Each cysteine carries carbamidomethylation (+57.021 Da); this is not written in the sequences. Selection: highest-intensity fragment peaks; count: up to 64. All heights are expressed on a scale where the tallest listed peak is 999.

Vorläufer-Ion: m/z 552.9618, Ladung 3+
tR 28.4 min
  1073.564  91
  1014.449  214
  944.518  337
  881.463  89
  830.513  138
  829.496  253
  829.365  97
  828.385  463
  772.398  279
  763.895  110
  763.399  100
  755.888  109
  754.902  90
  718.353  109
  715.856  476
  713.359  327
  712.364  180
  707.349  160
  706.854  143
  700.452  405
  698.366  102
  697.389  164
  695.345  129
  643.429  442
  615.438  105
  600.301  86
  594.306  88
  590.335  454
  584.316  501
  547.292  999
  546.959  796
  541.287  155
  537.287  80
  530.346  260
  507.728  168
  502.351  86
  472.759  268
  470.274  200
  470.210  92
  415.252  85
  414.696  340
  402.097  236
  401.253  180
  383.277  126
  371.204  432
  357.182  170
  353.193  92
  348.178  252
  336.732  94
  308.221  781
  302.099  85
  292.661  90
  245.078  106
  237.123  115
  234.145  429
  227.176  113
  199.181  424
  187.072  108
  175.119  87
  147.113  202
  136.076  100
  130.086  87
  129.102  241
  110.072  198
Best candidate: LIRFIGEDENVHSK, probability 99%
Calculated monoisotopic mass: 1655.8631 Da | Mass error: +0.3 ppm | Bonds covered: 13 of 13 | Precursor neutral mass: 1655.864 Da
Ions assigned: {"H immonium": 110.072, "y1-18": 129.102, "y1-17": 130.086, "y1": 147.113, "int GE": 187.072, "a2": 199.181, "b2": 227.176, "y2": 234.145, "int ED": 245.078, "y5^2+": 292.661, "int GED": 302.099, "y6-18^2+": 348.178, "y3-18": 353.193, "y6^2+": 357.182, "y3": 371.204, "b3": 383.277, "y7^2+": 414.696, "b7^2+": 415.252, "y8-18^2+": 470.210, "y4": 470.274, "b8^2+": 472.759, "a4": 502.351, "y9^2+": 507.728, "b4": 530.346, "b9^2+": 537.287, "prec-18^3+": 546.959, "prec-17^3+": 547.292, "y5": 584.316, "b10^2+": 594.306, "a5": 615.438, "b5": 643.429, "y6-18": 695.345, "b6": 700.452, "y12-18^2+": 706.854, "y12-17^2+": 707.349, "b12^2+": 712.364, "y6": 713.359, "y12^2+": 715.856, "b13^2+": 755.888, "y13-18^2+": 763.399, "y13-18^2+ isotope": 763.895, "y13^2+": 772.398, "y7": 828.385, "b7": 829.496, "b8": 944.518, "y9": 1014.449, "b9": 1073.564}

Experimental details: Sample conditions: run type: standard. Precursors were fragmented using HCD. Source: synthetic peptides.